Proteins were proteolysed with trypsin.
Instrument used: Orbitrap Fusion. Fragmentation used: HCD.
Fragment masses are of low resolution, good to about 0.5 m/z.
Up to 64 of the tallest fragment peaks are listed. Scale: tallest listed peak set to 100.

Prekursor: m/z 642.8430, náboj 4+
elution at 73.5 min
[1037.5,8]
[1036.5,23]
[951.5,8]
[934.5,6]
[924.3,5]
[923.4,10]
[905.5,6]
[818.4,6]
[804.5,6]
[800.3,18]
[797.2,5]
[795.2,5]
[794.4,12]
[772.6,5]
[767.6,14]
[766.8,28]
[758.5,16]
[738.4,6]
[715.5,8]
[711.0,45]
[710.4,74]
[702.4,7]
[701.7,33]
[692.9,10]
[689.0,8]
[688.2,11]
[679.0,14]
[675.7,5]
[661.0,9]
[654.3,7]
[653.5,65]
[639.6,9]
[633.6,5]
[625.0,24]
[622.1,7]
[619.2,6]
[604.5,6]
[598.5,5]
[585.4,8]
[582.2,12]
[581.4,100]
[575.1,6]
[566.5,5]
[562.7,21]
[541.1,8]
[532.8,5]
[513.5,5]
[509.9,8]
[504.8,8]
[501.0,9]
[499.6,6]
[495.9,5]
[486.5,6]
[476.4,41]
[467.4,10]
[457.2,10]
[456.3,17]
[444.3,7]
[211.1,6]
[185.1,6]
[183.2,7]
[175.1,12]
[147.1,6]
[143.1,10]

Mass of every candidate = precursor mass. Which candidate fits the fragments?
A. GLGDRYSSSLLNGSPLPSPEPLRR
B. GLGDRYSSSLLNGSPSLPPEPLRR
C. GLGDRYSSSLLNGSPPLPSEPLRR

Answer A: GLGDRYSSSLLNGSPLPSPEPLRR. The counts of b and y ions that match are 18 for A, 16 for B and 15 for C.

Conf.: confident
Peaks accounted for:
mz,ion
143.1,a2+
175.1,y1+
444.3,y3+
476.4,y8++
532.8,y9++
581.4,y10++
625.0,y11++
653.5,y12++
661.0,b13++
701.7,y13-H2O++
710.4,y13++
766.8,y14++
800.3,y22+++ or b16-H2O++
818.4,b8-H2O+
923.4,b9+
924.3,b9+ isotope
934.5,y8-NH3+
951.5,y8+
1036.5,b10+
1037.5,b10+ isotope